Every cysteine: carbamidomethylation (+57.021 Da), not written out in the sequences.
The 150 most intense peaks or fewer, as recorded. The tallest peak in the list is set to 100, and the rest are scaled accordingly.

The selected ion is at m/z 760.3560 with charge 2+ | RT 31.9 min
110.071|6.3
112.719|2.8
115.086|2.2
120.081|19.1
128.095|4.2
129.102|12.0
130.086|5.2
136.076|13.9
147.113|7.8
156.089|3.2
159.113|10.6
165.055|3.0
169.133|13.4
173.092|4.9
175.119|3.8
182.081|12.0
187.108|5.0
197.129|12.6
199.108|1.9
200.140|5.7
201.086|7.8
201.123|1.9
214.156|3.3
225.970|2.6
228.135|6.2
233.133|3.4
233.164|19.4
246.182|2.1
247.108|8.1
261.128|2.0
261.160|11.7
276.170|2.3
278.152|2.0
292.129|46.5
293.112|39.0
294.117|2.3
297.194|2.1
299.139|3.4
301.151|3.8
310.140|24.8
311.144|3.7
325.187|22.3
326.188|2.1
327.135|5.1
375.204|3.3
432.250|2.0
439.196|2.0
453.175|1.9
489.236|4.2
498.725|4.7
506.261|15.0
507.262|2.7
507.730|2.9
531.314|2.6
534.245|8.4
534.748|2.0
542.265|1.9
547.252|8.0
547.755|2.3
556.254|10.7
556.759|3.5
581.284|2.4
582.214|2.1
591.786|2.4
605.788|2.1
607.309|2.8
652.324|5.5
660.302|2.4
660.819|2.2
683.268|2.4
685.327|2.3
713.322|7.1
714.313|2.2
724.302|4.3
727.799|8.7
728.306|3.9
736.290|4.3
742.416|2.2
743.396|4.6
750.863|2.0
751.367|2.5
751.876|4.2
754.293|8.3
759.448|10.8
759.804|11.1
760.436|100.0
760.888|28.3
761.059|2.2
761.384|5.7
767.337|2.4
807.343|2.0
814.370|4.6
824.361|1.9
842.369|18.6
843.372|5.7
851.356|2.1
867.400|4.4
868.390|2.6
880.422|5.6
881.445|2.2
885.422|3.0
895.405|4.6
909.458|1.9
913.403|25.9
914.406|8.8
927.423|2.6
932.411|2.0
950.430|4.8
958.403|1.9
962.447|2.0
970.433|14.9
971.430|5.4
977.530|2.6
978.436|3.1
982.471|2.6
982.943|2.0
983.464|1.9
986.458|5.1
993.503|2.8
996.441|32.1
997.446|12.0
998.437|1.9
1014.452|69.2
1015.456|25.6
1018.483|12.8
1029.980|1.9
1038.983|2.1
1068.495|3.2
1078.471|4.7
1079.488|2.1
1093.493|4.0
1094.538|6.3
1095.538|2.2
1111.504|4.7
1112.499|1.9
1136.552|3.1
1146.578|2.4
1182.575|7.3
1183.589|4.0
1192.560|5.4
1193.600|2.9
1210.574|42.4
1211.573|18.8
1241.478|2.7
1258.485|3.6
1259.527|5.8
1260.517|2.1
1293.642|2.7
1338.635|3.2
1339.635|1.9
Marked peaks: y1 at 182.081 | y2 at 310.140 | y4 at 506.261 | y5 at 607.309 | b2 at 261.160 | b6 at 713.322 | b7 at 842.369 | b8 at 913.403 | b9 at 1014.452 | b9²⁺ at 507.730 | b10 at 1111.504 | b10²⁺ at 556.254 | b11 at 1210.574 | b11²⁺ at 605.788 | b12 at 1338.635 | y2-H2O at 292.129 | y2-NH3 at 293.112 | y4-NH3 at 489.236 | y8-NH3 at 927.423 | b7-H2O at 824.361 | b9-H2O at 996.441 | b9-H2O²⁺ at 498.725 | b10-H2O at 1093.493 | b10-H2O²⁺ at 547.252 | b11-H2O at 1192.560 | b12-H2O²⁺ at 660.819 | a2 at 233.164 | a6 at 685.327 | a7 at 814.370 | a9 at 986.458 | a11 at 1182.575 | PV-CO internal at 169.133 | AT internal at 173.092 | PV internal at 197.129 | TP internal at 199.108 | VQ-CO internal at 200.140 | AE internal at 201.086 | VQ internal at 228.135 | PVQ internal at 325.187 | HEAT internal at 439.196 | AEDH internal at 453.175 | imm H at 110.071 | imm F at 120.081 | imm Y at 136.076 | y2-NH3 isotope at 294.117 | y2 isotope at 311.144 | PVQ internal isotope at 326.188 | y4 isotope at 507.262 | b10-H2O²⁺ isotope at 547.755 | b10²⁺ isotope at 556.759 | b7 isotope at 843.372 | b8 isotope at 914.406 | b9-H2O isotope at 997.446 | b9 isotope at 1015.456 | b10 isotope at 1112.499 | b11 isotope at 1211.573 | b12 isotope at 1339.635
Potential peptides:
1) FLAEDHEATPVQY (confidence 0.99)
Mods: none
Calculated monoisotopic mass: 1518.6991 Da
Precursor mass error: -1.1 ppm
Share of listed intensity explained: 57%
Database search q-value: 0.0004
Order not fixed by the main ion series: F1-L2, A3-H6

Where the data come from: Organism of origin: Scophthalmus maximus. Sample details: material: liver lipid droplets; time: 48 hours post-injection; treatment: PBS injection (control). The peptides come from proteins digested with trypsin. Acquisition: HCD on Q Exactive HF.